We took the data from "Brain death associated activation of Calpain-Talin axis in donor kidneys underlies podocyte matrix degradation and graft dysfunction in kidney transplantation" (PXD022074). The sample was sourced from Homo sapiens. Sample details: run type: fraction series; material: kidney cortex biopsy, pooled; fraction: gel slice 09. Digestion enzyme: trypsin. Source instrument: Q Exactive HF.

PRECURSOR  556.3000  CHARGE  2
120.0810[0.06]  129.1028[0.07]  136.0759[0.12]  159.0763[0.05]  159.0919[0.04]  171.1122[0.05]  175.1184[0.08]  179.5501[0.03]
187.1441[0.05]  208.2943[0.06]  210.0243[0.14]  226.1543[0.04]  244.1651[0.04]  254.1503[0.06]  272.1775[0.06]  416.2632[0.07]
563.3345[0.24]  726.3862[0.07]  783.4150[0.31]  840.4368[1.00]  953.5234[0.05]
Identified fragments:
175.1184 y1
416.2632 y4
563.3345 y5
726.3862 y6
783.4150 y7
840.4368 y8
953.5234 y9
159.0763 b2
254.1503 b3-H2O
244.1651 a3
171.1122 int. IG
120.0810 imm(F)
136.0759 imm(Y)
Matches:
* GTIGGYFLAGR: 0.99
Modified residues: none
Elemental formula: C51H78N14O14
Calculated monoisotopic mass: 1110.5822 Da
Error: +2.9 ppm
Backbone bonds with an ion: 7 of 10
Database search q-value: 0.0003
Protein: Sodium/glucose cotransporter 4 (SLC5A9, Q2M3M2)
Protein positions: 62-72